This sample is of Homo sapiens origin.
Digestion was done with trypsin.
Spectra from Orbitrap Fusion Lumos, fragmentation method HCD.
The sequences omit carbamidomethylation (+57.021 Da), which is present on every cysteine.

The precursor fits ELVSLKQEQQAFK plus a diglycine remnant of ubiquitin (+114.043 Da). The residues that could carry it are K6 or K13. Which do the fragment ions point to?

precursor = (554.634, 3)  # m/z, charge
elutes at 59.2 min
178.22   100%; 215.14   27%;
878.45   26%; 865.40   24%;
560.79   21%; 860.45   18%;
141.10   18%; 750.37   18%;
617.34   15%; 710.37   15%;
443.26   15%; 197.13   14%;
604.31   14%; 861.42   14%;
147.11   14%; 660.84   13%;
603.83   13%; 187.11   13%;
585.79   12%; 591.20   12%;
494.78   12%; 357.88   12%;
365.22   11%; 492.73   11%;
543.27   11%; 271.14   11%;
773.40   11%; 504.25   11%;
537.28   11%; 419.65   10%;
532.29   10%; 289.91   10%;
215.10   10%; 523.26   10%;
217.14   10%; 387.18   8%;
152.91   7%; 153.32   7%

On the basis of y1+ at 147.11, y6+ at 750.37 and y7+ at 878.45, the site that fits is K6, not K13. Localized to K6: ELVSLK(gg)QEQQAFK.

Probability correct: 0.99
What each peak is: 147.11 = y1+ | 215.14 = a2+ | 365.22 = y3+ | 560.79 = y8++ | 604.31 = y5-NH3+ | 617.34 = y9++ | 660.84 = y10++ | 750.37 = y6+ | 861.42 = y7-NH3+ | 878.45 = y7+